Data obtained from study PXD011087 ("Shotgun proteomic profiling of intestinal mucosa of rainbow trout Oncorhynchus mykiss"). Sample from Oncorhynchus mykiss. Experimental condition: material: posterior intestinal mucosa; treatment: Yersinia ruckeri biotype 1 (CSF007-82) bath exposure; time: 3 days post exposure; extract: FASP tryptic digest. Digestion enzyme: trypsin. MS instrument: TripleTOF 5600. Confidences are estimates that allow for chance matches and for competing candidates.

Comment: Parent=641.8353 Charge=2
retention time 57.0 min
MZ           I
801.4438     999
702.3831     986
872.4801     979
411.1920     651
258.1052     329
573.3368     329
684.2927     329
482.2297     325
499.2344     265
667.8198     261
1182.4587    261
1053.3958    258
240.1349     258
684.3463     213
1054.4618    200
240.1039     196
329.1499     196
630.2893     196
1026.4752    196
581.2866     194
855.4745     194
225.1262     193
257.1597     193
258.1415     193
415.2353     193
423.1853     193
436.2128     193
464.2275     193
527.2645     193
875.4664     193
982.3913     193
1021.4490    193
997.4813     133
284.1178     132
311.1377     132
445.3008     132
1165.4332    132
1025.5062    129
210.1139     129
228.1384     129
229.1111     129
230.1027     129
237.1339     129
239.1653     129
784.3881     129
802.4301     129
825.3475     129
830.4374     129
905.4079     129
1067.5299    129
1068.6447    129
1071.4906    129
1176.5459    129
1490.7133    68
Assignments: {"573.3368": "y5", "702.3831": "y6 +E", "801.4438": "y7 +V", "872.4801": "y8 +A", "225.1262": "b2 +[-17.0265]-QI", "411.1920": "b4 +GE", "482.2297": "b5 +A", "581.2866": "b6 +V", "257.1597": "y2-H2O", "258.1415": "y2-NH3", "311.1377": "internal EQA-H2O", "329.1499": "internal EQA"}
Suggested sequence: [-17.0265]-QIGEAVEQAVQK (prob. 90%)
Modified residues: cyclisation to pyroglutamate on the N-terminus
Formula: C55H91N15O20
Precursor error: -0.3 ppm
Share of listed intensity explained: 42%
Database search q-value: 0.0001
Observed mass: 1281.656 Da